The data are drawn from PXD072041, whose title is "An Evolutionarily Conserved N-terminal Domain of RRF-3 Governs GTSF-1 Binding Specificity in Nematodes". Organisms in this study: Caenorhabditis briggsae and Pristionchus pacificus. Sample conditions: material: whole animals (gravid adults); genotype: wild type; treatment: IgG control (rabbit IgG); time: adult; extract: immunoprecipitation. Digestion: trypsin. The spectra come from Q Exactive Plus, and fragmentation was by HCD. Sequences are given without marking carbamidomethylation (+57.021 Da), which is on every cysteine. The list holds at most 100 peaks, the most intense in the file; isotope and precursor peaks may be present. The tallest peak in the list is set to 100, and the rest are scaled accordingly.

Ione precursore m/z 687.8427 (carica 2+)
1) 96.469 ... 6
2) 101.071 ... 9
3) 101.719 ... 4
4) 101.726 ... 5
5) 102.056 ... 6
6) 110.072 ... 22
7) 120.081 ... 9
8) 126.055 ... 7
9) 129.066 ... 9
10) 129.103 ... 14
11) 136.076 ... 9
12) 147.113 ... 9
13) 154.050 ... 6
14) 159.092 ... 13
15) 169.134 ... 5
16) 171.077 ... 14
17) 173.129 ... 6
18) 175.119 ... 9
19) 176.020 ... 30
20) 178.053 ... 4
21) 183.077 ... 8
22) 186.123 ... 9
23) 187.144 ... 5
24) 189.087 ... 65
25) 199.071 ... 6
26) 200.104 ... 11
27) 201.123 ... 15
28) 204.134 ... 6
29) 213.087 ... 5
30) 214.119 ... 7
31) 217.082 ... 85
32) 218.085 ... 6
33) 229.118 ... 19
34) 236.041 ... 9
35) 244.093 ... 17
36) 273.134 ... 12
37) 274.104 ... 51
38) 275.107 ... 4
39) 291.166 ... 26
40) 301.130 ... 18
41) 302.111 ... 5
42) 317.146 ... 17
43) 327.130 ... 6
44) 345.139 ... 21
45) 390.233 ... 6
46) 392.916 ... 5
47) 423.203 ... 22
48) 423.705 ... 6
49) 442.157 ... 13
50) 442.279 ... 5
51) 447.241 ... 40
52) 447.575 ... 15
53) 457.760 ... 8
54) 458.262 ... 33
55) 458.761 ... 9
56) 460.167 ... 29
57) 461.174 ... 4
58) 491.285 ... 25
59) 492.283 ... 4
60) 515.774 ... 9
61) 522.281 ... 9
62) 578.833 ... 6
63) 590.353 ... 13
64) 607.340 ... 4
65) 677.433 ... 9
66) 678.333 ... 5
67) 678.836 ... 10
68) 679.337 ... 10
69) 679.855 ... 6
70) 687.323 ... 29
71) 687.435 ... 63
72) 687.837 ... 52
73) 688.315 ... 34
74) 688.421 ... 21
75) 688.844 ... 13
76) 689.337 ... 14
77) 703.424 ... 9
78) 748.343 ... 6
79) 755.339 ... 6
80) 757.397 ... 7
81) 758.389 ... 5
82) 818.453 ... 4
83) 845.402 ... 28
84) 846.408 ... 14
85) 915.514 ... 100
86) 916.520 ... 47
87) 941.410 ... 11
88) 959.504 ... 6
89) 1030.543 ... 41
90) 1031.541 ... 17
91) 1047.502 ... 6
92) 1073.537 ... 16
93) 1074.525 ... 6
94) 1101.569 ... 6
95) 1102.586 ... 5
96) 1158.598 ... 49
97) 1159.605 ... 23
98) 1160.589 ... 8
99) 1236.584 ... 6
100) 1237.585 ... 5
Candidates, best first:
  SEGADPDLVTVSGK, 99%
Mods: none; Molecular formula: C57H95N15O24; Mass error: +2.5 ppm; Explained intensity: 58%; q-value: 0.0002; Taxon: Pristionchus pacificus; Precursor neutral mass: 1373.671 Da; Residues whose order the peaks leave open: S1-E2
Assignments: y1 = 147.113, y2 = 204.134, y3 = 291.166, y4 = 390.233, y5 = 491.285, y6 = 590.353, y7 = 703.424, y8 = 818.453, y9 = 915.514, y9 2+ = 458.262, y10 = 1030.543, y10 2+ = 515.774, y11 = 1101.569, y12 = 1158.598, b2 = 217.082, b3 = 274.104, b4 = 345.139, b5 = 460.167, y1-H2O = 129.103, y2-H2O = 186.123, b2-H2O = 199.071, b4-H2O = 327.130, b5-H2O = 442.157, a2 = 189.087, a4 = 317.146, p-H2O 2+ = 678.836, p 2+ = 687.837, internal GA-CO = 101.071, internal GA = 129.066, internal VT-CO = 173.129, internal VT = 201.123, internal DP = 213.087, internal DL = 229.118, internal GAD = 244.093, E immonium = 102.056, b2 isotope = 218.085, b3 isotope = 275.107, y9 2+ isotope = 458.761, b5 isotope = 461.174, y5 isotope = 492.283, p-H2O 2+ isotope = 679.337, y9 isotope = 916.520, y10 isotope = 1031.541, y12 isotope = 1159.605